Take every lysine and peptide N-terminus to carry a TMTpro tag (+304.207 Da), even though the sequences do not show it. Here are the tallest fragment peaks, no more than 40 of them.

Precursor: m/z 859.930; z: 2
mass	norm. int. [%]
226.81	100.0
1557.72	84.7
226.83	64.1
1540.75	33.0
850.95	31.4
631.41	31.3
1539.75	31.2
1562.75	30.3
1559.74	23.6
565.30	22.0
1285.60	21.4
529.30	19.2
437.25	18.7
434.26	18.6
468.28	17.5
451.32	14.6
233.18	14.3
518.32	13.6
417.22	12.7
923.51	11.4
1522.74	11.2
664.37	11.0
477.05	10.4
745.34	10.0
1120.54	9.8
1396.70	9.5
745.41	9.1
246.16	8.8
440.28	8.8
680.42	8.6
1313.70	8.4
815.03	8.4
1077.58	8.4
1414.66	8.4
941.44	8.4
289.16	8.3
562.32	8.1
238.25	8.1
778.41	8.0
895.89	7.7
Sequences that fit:
1. EMVNFTFEQNR (prob. 0.90)
Modified residues: only the fixed ones | Chemical formula: C69[13C]7H116N18[15N]2O23S | Calculated mass: 1717.8418 Da | Share of listed intensity explained: 14% | Backbone bonds with an ion: 6 of 10 | Organism: Bdellovibrio bacteriovorus | Measured neutral mass: 1717.845 Da | Order not fixed by the main ion series: F5-E8, N10-R11
Fragment matches: y2 +NR at 289.16, y3 +Q at 417.22, y7 at 941.44, y10 +MVN at 1285.60, b1 +E at 434.26, b2 +M at 565.30, b3 +V at 664.37, b4 +N at 778.41

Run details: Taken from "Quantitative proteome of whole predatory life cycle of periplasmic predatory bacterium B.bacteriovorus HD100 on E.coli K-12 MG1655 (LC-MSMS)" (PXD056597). In terms of species, the sample is from Bdellovibrio bacteriovorus HD100. Sample conditions: strain: HD100 and K-12 MG1655; material: cell pellet; genotype: wild type; medium: Ca/HEPES buffer. Protein cleavage by trypsin. MS/MS acquired on Orbitrap Fusion Lumos.